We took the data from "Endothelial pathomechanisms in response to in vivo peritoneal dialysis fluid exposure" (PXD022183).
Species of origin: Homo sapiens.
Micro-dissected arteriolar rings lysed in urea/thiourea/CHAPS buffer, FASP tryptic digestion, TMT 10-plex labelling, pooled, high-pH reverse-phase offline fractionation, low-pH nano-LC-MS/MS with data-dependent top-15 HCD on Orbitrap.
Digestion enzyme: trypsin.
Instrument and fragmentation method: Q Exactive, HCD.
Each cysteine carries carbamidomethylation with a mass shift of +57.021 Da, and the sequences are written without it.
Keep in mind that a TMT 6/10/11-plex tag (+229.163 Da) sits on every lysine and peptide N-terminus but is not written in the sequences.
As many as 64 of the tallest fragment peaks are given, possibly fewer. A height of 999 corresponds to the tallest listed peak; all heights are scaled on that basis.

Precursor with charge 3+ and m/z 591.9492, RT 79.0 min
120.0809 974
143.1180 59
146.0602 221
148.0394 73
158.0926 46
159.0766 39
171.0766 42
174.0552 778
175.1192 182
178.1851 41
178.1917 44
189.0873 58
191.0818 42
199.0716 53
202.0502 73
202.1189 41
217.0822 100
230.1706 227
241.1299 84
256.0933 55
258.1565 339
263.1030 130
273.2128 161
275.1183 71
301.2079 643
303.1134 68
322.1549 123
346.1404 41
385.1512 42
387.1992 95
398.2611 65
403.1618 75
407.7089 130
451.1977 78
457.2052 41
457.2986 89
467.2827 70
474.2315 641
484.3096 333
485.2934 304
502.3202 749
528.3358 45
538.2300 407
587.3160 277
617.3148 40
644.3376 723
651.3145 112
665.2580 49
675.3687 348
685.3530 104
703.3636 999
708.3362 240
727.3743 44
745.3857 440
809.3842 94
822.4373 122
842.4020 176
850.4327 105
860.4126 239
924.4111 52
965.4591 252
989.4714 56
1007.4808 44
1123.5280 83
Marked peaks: 120.08 = imm F, 158.09 = y1-NH3, 159.08 = int. TG, 175.12 = y1, 189.09 = int. DT-CO, 199.07 = int. DT-H2O, 217.08 = int. DT, 230.17 = cleaved tag, 258.16 = y2-CH4SO, 263.10 = int. FD, 273.21 = a1, 301.21 = b1, 322.15 = y2, 385.15 = int. PSW[+31.9898]-H2O, 387.20 = y3-CH4SO, 398.26 = b2, 403.16 = int. PSW[+31.9898], 451.20 = y3, 457.30 = a3, 467.28 = b3-H2O, 474.23 = y4-CH4SO, 485.29 = b3, 538.23 = y4, 587.32 = y5-CH4SO, 644.34 = y6-CH4SO, 651.31 = y5, 665.26 = int. PSW[+31.9898]FD, 675.37 = a4, 685.35 = b4-H2O, 703.36 = b4, 708.34 = y6, 745.39 = y7-CH4SO, 809.38 = y7, 822.44 = a5, 850.43 = b5, 860.41 = y8-CH4SO, 924.41 = y8, 965.46 = b6, 1007.48 = y9-CH4SO, 1123.53 = b8
What it could be: {"APSW[+31.9898]FDTGLSEM[+15.9949]R": "highly likely"}
Mods: dioxidation on W4 and oxidation on M12
Molecular formula: C74[13C]4H117N18[15N]O26S
Precursor error: +0.9 ppm
Matched intensity: 73%
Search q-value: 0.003
Precursor neutral mass: 1772.826 Da
Residues whose order the peaks leave open: none